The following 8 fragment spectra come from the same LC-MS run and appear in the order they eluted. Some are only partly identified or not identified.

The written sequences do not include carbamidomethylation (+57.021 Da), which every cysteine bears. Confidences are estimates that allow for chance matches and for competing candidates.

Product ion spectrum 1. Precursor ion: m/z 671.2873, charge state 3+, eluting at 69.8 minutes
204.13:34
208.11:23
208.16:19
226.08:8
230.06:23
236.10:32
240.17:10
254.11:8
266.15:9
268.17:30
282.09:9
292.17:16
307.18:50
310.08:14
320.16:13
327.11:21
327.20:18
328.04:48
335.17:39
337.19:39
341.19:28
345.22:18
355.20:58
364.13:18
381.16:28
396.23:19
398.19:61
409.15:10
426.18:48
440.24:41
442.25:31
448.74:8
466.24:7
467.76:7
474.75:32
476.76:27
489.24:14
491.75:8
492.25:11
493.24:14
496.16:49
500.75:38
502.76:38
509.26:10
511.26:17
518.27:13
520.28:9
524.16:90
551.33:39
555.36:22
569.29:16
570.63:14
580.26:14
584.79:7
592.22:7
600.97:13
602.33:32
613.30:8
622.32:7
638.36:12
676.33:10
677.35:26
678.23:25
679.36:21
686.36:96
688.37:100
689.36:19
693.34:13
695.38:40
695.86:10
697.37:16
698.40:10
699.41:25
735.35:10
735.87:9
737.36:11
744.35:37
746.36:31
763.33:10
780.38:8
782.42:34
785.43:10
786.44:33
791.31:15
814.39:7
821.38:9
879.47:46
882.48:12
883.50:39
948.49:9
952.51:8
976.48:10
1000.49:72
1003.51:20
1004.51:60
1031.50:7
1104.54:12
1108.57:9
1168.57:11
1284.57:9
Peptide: CS(+79.97)PVPGLSSS(+79.97)PSGSPLHGK at M+1 - 95%
From protein: BCAS3 microtubule associated cell migration factor (BCAS3, Q9H6U6)
Peak labels:
204.13 y2
230.06 b2-H3PO4
268.17 PGL internal
327.11 b3-H3PO4
328.04 b2
341.19 y3
355.20 PGLS internal
364.13 S(+79.97)PV internal
426.18 b4-H3PO4
440.24 y9^2+
474.75 y10-H3PO4^2+
496.16 a4
518.27 y11-H3PO4^2+
524.16 b4
551.33 y5
580.26 b6-H3PO4
638.36 y6
678.23 b6
693.34 b7-H3PO4
695.38 y7
735.35 y15-H2O^2+
744.35 y15^2+
763.33 a7
780.38 b8-H3PO4
782.42 y8
791.31 b7
879.47 y9
948.49 y10-H3PO4

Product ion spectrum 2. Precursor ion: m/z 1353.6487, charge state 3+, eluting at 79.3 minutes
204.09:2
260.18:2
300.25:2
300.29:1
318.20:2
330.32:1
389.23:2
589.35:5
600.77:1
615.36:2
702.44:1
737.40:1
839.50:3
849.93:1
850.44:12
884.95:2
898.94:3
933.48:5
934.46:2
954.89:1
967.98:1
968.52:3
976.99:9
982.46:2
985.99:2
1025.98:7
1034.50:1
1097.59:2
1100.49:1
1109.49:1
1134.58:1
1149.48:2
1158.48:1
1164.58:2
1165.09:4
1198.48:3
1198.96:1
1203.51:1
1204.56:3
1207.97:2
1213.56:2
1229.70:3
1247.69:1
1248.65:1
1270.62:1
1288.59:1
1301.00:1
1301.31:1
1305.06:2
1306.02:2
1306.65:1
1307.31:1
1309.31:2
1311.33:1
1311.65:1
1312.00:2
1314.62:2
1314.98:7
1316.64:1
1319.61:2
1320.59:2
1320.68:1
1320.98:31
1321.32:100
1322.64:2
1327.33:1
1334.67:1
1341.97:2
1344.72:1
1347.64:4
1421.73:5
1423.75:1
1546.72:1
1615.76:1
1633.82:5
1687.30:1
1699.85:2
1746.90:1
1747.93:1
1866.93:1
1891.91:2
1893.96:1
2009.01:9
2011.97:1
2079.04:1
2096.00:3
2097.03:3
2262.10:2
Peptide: R(+6.02)PPSQSLTSSSLSSPDIFDSPS(+79.97)PEEDK(+4.03)EEHISLAHR(+6.02) - 99%
From protein: SH3 domain-containing kinase-binding protein 1 (SH3KBP1, Q96B97)
Peak labels:
260.18 b2
318.20 y2
389.23 y3
589.35 y5
615.36 y10^2+
702.44 y6
737.40 y12^2+
839.50 y7
850.44 y14^2+
884.95 y15-H3PO4^2+
933.48 y16-H3PO4^2+
968.52 y8
976.99 y17-H3PO4^2+
982.46 y16^2+
1025.98 y17^2+
1034.50 y18-H3PO4^2+
1097.59 y9
1134.58 b11
1164.58 y20-H3PO4^2+
1165.09 y20-H3PO4^2+ isotope
1204.56 y20-H2O^2+
1213.56 y20^2+
1229.70 y10
1247.69 b12
1270.62 y22-H3PO4^2+
1319.61 y22^2+
1320.98 p-H3PO4^3+
1321.32 p-H3PO4^3+ isotope
1344.72 y11
1347.64 p-H2O^3+
1421.73 b14
1633.82 b16
1699.85 y14
1746.90 b17
1893.96 b18
2009.01 b19
2096.00 b20
2262.10 b22-H3PO4

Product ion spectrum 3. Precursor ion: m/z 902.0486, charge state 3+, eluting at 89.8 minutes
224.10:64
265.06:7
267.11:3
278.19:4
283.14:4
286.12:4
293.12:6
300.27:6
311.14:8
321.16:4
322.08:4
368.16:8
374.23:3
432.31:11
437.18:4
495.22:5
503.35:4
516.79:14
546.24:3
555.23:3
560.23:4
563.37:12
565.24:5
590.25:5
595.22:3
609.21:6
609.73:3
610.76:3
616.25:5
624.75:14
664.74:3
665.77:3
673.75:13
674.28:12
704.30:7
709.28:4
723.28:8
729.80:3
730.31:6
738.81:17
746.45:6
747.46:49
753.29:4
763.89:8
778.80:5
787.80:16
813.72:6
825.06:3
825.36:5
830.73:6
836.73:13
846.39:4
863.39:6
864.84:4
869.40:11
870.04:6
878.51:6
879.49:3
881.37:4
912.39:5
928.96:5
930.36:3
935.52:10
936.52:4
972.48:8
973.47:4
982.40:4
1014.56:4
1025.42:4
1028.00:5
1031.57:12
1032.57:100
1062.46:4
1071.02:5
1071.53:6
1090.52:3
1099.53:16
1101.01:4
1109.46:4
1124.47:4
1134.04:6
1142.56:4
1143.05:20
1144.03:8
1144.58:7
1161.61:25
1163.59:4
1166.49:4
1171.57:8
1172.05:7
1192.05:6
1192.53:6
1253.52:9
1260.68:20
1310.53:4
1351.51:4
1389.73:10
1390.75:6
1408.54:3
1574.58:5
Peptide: S(+79.97)PGSGS(+79.97)QSSGWHEVEPGMPSPTTLK(+4.03) - 95%
From protein: Nuclear factor 1 A-type (NFIA, Q12857)
Peak labels:
224.10 b3-H3PO4
265.06 b2
267.11 HE internal
286.12 PGM internal
311.14 b4-H3PO4
322.08 b3
368.16 b5-H3PO4
374.23 y7^2+
495.22 HEVE internal
516.79 y10^2+
563.37 y5
673.75 b13-H3PO4^2+
723.28 b14-H3PO4^2+
747.46 y7
763.89 y14^2+
787.80 b15-H3PO4^2+
846.39 y24^3+
864.84 b17-H3PO4^2+
869.40 p-H3PO4^3+
928.96 y17^2+
930.36 b18-H3PO4^2+
935.52 y9
972.48 y18^2+
1014.56 y10-H2O
1028.00 y19-NH3^2+
1032.57 y10
1071.02 y20-H3PO4^2+
1099.53 y21-H3PO4^2+
1143.05 y22-H3PO4^2+
1144.58 y11-NH3
1161.61 y11
1260.68 y12
1389.73 y13
1574.58 b15-H3PO4

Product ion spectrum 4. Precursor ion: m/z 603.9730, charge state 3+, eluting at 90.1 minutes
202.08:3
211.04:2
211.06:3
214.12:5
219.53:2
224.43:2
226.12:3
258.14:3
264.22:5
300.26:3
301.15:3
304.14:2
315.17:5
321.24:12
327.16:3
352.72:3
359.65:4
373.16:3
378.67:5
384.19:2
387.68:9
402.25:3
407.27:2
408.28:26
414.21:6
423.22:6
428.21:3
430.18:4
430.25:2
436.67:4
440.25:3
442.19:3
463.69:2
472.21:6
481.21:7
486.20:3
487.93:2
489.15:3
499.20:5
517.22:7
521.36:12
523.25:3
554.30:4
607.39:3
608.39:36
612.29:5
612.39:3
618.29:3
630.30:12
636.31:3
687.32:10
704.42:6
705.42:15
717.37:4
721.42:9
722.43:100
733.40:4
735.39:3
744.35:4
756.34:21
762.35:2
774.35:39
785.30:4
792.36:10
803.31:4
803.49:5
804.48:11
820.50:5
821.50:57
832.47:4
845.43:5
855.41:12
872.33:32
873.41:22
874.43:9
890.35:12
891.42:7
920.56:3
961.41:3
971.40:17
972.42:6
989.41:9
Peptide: SSPHGS(+79.97)LGSVVNSLSGLK(+4.03) - 50% / SS(+79.97)PHGSLGSVVNSLSGLK(+4.03) - 40% / S(+79.97)SPHGSLGSVVNSLSGLK(+4.03) - 5%
The doubt is over which residue is modified.
From protein: DENN domain-containing protein 4C (DENND4C, Q5VZ89)
Peak labels (best match):
202.08 NS internal
214.12 VN internal
258.14 LGS internal
264.22 y2
301.15 VNS internal
315.17 NSL internal
321.24 y3
352.72 y7-H2O^2+
402.25 y8-H2O^2+
408.28 y4
436.67 b9-H2O^2+
486.20 b10-H2O^2+
521.36 y5
608.39 y6
704.42 y7-H2O
722.43 y7
785.30 b8-H2O
792.36 b9-H3PO4
803.31 b8
803.49 y8-H2O
804.48 y8-NH3
821.50 y8
872.33 b9-H2O
890.35 b9
920.56 y9
961.41 a10
971.40 b10-H2O
989.41 b10

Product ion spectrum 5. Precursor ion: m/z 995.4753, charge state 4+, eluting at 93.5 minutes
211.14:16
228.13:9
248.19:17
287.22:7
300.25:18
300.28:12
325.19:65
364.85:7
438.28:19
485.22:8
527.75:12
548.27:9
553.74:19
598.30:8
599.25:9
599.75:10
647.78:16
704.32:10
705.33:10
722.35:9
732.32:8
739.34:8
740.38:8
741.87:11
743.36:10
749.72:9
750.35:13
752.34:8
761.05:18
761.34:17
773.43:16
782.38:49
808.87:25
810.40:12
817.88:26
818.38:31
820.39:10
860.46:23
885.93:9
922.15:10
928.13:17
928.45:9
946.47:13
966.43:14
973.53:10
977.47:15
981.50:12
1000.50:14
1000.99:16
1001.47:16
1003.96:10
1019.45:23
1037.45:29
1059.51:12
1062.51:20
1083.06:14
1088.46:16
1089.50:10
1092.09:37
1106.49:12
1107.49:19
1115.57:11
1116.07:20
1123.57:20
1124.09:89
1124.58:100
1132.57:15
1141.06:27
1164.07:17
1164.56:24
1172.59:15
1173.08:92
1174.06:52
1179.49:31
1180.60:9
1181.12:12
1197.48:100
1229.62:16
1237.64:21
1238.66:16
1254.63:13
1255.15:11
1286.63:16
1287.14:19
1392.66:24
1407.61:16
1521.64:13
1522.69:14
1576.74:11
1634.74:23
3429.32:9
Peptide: EGPTDHLESACPLNLPLQNNHTAADM(+15.99)YLSPVR(+6.02)S(+79.97)PK(+4.03) - 85%
From protein: Retinoblastoma-associated protein (RB1, P06400)
Peak labels:
211.14 PL internal
228.13 LN internal
248.19 y2
325.19 y8^3+
485.22 CPLN internal
599.25 b11^2+
599.75 b11^2+ isotope
647.78 b12^2+
704.32 b13^2+
722.35 a7
750.35 b7
752.34 b14-H2O^2+
761.34 b14^2+
773.43 y6
782.38 y20^3+
808.87 b15-H2O^2+
817.88 b15^2+
818.38 b15^2+ isotope
860.46 y7
928.13 y24^3+
966.43 b9
973.53 y8
981.50 y25^3+
1003.96 y17^2+
1019.45 b10-H2O
1037.45 b10
1059.51 y18-NH3^2+
1124.09 y20-H3PO4^2+
1164.07 y20-H2O^2+
1164.56 y20-NH3^2+
1173.08 y20^2+
1179.49 b11-H2O
1180.60 y21-H3PO4^2+
1197.48 b11
1229.62 y21^2+
1237.64 y22-H3PO4^2+
1254.63 y22-CH4SO^2+
1286.63 y22^2+
1407.61 b13
1521.64 b14
1634.74 b15

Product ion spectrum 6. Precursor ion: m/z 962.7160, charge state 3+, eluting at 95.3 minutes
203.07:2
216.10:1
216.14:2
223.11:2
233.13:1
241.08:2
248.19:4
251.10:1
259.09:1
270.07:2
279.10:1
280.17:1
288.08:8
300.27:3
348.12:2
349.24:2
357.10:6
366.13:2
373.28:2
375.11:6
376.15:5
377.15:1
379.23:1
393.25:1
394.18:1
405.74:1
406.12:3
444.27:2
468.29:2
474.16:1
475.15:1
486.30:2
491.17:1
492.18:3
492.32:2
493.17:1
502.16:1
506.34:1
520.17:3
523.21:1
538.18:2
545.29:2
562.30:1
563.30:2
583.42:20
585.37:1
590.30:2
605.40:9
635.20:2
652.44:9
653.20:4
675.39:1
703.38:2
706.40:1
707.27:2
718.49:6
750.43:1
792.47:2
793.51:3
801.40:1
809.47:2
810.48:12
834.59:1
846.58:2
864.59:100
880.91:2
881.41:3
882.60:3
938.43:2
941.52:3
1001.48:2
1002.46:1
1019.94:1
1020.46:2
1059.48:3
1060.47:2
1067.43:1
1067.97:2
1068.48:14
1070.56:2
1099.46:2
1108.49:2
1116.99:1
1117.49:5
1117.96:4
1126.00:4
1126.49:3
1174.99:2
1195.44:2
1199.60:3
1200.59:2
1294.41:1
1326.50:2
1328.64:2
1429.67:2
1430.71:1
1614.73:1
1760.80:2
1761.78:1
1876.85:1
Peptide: DGDSYDPYDFS(+79.97)DTEEEMPQVHTPK(+4.03) - 80% / DGDSYDPYDFSDT(+79.97)EEEMPQVHTPK(+4.03) - 20%
The doubt is over which residue is modified.
From protein: DNA replication licensing factor MCM3 (MCM3, P25205)
Peak labels (best match):
248.19 y2
270.07 b3-H2O
288.08 b3
348.12 DSY-H2O internal
349.24 y3
357.10 b4-H2O
366.13 DSY internal
375.11 b4
376.15 YDP internal
405.74 y7^2+
468.29 y4-H2O
486.30 y4
520.17 b5-H2O
538.18 b5
563.30 PQVHT internal
585.37 y5
635.20 b6-H2O
653.20 b6
792.47 y7-H2O
810.48 y7
880.91 y15-H3PO4^2+
881.41 y15-H3PO4^2+ isotope
938.43 y16-H3PO4^2+
941.52 y8
1068.48 y18-H3PO4^2+
1070.56 y9
1126.00 y19-H3PO4^2+
1199.60 y10
1328.64 y11
1760.80 y15-H3PO4

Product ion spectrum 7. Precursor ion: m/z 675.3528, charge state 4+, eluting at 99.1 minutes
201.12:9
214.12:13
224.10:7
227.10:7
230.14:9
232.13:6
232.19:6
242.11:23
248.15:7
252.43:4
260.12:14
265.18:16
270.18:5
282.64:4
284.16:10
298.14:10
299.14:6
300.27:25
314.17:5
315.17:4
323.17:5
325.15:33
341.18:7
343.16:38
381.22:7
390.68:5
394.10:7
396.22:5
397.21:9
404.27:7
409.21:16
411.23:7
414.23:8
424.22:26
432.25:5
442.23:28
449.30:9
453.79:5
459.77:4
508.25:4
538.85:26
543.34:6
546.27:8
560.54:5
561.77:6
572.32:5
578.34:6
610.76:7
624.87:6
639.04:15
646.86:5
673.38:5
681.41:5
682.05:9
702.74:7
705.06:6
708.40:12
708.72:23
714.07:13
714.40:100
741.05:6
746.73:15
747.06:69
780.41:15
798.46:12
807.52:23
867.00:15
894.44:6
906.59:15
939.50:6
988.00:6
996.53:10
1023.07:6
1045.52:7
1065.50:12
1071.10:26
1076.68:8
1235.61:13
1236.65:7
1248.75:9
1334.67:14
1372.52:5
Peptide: TGTTVPES(+79.97)IHSFIGDGLVK(+4.03)PEALNK(+4.03) - 90%
From protein: Serine/threonine-protein kinase mTOR (MTOR, P42345)
Peak labels:
232.13 a3
242.11 b3-H2O
248.15 y2-NH3
260.12 b3
265.18 y2
270.18 GLV internal
298.14 PEA internal
314.17 EAL internal
343.16 b4-H2O
394.10 PES(+79.97) internal
404.27 y7^2+
411.23 PEAL internal
442.23 b5-H2O
449.30 y4
453.79 y8^2+
538.85 y10^2+
578.34 y5
624.87 y12^2+
681.41 y13^2+
747.06 y20^3+
798.46 y15^2+
807.52 y7
867.00 y16^2+
906.59 y8
1071.10 y20-H3PO4^2+
1076.68 y10
1248.75 y12

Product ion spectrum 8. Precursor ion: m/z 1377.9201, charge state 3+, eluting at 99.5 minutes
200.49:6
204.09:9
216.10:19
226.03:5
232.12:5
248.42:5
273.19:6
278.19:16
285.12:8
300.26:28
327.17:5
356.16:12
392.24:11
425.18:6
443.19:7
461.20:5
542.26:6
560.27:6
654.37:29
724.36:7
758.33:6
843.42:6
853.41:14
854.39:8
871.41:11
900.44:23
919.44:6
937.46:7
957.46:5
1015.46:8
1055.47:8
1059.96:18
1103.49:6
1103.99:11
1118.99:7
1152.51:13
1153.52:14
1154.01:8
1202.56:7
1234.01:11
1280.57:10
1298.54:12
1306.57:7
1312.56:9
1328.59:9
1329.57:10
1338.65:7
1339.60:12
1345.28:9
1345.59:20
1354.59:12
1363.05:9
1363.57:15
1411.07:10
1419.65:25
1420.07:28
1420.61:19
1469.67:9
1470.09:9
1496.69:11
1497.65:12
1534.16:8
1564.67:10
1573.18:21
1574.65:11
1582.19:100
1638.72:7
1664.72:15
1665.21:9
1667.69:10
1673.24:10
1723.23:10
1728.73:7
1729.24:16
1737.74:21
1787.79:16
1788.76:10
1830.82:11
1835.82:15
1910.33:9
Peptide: SQSASVES(+79.97)IPEVLEECTSPADHSDSASVHDMDYVNPR(+6.02) - 99%
From protein: Golgi-specific brefeldin A-resistance guanine nucleotide exchange factor 1 (GBF1, Q92538)
Peak labels:
216.10 b2
278.19 y2
285.12 b3-H2O
356.16 b4-H2O
392.24 y3
443.19 b5-H2O
461.20 b5
542.26 b6-H2O
560.27 b6
654.37 y5
758.33 b8-H3PO4
871.41 b9-H3PO4
900.44 y7
1015.46 y8
1059.96 y19^2+
1103.49 y20^2+
1103.99 y20^2+ isotope
1152.51 y9
1153.52 y9 isotope
1154.01 y21^2+
1234.01 y22^2+
1298.54 y23^2+
1338.65 y11
1345.28 p-H3PO4^3+
1363.05 y24^2+
1411.07 y25-NH3^2+
1496.69 y13
1573.18 y28-H2O^2+
1582.19 y28^2+
1638.72 y29^2+
1673.24 y30-H3PO4^2+
1737.74 y31-H3PO4^2+
1830.82 y33-H3PO4^2+
1835.82 y16

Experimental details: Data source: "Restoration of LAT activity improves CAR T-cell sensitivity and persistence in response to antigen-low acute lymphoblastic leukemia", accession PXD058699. In terms of species, the sample is from Homo sapiens. The sample: strain: Jurkat (CD22BBz CAR clone) co-incubated with NALM6; material: cells; time: 15 min co-incubation; extract: phosphopeptides (TiO2 and Fe-NTA enrichment); fraction: high pH fraction 5. Digestion enzyme: trypsin. Mass spectrometer Q Exactive HF-X, fragmentation HCD.